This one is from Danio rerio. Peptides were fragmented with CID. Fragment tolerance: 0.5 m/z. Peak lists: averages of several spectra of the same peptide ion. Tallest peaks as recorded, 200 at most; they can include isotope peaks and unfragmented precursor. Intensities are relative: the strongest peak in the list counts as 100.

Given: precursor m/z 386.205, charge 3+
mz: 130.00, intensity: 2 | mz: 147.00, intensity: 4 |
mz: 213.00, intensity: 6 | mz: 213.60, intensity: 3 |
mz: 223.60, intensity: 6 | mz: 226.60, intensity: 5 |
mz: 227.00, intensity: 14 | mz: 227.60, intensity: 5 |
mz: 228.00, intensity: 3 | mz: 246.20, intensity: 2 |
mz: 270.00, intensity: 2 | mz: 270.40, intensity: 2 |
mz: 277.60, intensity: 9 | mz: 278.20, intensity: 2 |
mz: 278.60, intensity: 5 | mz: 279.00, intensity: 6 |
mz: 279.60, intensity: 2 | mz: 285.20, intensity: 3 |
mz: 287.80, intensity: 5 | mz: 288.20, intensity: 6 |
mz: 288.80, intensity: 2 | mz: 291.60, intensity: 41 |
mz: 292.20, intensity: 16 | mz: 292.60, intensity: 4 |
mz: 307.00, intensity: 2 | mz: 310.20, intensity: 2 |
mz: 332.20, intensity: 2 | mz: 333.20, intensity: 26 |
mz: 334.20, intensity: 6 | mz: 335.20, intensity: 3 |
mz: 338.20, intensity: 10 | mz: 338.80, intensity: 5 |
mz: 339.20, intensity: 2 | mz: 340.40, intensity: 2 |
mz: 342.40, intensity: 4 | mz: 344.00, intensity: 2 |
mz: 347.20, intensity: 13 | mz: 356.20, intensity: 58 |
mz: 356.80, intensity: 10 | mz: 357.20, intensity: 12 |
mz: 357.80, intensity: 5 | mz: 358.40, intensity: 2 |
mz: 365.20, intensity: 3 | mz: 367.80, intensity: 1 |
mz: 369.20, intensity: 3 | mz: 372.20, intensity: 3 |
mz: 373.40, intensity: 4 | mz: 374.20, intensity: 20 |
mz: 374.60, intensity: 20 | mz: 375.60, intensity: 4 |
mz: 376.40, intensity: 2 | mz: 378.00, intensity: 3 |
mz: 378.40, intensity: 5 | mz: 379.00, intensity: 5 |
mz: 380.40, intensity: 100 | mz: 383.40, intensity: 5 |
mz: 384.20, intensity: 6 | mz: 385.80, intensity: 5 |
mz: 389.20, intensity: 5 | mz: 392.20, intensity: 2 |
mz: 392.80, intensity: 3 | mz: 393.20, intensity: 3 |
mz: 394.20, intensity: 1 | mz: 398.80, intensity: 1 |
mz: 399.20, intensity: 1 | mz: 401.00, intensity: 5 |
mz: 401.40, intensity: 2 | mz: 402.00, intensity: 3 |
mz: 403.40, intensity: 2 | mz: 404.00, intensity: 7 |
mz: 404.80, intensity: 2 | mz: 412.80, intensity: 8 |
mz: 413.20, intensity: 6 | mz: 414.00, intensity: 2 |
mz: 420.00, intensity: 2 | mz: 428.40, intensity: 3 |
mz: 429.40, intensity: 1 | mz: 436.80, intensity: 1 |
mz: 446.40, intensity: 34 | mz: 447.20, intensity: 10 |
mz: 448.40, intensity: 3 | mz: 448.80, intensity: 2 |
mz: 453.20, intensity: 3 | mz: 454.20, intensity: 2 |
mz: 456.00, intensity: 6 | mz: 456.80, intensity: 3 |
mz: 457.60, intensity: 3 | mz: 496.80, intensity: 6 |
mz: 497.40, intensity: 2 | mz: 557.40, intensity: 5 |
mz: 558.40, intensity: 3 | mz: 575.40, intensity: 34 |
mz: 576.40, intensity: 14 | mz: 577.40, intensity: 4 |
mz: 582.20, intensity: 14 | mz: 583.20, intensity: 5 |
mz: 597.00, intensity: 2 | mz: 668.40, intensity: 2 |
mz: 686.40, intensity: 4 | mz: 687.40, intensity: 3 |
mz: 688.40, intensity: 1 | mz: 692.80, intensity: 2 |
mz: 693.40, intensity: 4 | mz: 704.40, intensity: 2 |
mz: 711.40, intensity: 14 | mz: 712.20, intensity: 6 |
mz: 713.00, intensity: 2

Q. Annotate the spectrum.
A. y2 +VK = 246.20, y3 +S = 333.20, y4 +L = 446.40, y5 +E = 575.40, y6 +E = 704.40, b2 +HF = 285.20, b4 +AP = 453.20, b5 +E = 582.20, b5(2+) = 291.60, b6 +E = 711.40, b7(2+) +L = 412.80, b3-18 = 338.20, b6-18(2+) = 347.20, b3 or b6(2+) = 356.20, prec-18(3+) = 380.40, y4 iso1 = 447.20, y5 iso1 = 576.40, b5 iso1 = 583.20

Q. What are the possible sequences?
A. HFAPEELSVK (confidence 99%)

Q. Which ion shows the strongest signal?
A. The peak at m/z 380.40 is prec-18(3+): the whole peptide after loss of water.